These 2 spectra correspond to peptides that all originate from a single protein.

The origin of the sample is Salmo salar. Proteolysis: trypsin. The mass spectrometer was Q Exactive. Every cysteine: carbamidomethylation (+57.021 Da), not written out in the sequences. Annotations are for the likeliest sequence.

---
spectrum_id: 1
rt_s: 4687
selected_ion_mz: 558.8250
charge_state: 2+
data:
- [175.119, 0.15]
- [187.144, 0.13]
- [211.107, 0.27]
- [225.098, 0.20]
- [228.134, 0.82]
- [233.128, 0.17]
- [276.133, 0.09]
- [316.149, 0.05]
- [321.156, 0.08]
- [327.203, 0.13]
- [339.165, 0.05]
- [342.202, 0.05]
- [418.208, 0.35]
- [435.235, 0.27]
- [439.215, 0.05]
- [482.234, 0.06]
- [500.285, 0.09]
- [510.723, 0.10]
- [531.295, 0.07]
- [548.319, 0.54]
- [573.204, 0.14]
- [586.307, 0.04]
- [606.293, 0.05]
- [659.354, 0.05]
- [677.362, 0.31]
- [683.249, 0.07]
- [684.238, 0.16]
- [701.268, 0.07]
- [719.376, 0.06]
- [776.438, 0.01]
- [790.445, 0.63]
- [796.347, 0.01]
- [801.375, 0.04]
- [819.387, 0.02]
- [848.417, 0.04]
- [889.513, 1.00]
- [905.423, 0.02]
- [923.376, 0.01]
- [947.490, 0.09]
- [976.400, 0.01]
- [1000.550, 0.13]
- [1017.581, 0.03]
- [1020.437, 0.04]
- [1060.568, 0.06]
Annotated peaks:
y1: 175.12
b2-NH3: 211.11
b2: 228.13
y2-NH3: 321.16
b3: 327.20
VLE internal: 342.20
y3-NH3: 418.21
y3: 435.24
y8-H2O++: 500.29
y4-NH3: 531.30
y4: 548.32
y5-H2O: 659.35
y5: 677.36
y6: 790.45
y7: 889.51
y8-NH3: 1000.55
y8: 1017.58
Interpretation: VQVLELPYR
Reliability: very strong
Alternatives: nothing close

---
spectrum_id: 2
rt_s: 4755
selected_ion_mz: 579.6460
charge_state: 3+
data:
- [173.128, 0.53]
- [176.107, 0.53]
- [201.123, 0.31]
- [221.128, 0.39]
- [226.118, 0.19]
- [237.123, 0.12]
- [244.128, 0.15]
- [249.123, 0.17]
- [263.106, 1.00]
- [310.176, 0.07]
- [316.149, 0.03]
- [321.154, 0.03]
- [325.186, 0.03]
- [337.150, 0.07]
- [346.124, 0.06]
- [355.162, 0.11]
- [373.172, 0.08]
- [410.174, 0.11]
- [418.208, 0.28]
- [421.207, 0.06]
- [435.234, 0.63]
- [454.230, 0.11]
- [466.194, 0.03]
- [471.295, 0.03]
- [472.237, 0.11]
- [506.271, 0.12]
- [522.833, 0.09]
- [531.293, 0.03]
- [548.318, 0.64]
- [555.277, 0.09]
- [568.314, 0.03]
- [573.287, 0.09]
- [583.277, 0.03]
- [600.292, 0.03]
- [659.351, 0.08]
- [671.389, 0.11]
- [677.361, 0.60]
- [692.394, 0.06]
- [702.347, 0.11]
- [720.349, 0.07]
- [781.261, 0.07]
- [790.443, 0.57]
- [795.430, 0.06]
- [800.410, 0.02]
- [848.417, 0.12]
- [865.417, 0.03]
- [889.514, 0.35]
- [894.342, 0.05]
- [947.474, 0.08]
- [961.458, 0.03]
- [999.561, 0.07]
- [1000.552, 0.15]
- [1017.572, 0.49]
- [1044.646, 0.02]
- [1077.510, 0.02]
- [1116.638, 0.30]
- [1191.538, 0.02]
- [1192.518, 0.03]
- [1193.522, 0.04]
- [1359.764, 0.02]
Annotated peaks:
a2: 221.13
DK internal: 244.13
b2: 249.12
y2-NH3: 321.15
TED internal: 346.12
EDK-H2O internal: 355.16
EDK internal: 373.17
y3-NH3: 418.21
y3: 435.23
EDKV internal: 472.24
y4-NH3: 531.29
y4: 548.32
y5-H2O: 659.35
y5: 677.36
b6-H2O: 702.35
b6: 720.35
y6: 790.44
y13++: 795.43
b7: 848.42
y7: 889.51
b8: 947.47
y8-H2O: 999.56
y8-NH3: 1000.55
y8: 1017.57
y9: 1116.64
y11: 1359.76
Interpretation: FTEDKVQVLELPYR
Reliability: very strong
Alternatives: nothing close

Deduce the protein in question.
Antithrombin-III (antithrombin, Q9PTA8).

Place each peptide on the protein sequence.
FTEDKVQVLELPYR (282-295), VQVLELPYR (287-295).

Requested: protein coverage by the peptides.
Residues covered: 14; residues in the protein: 452; coverage: 3%.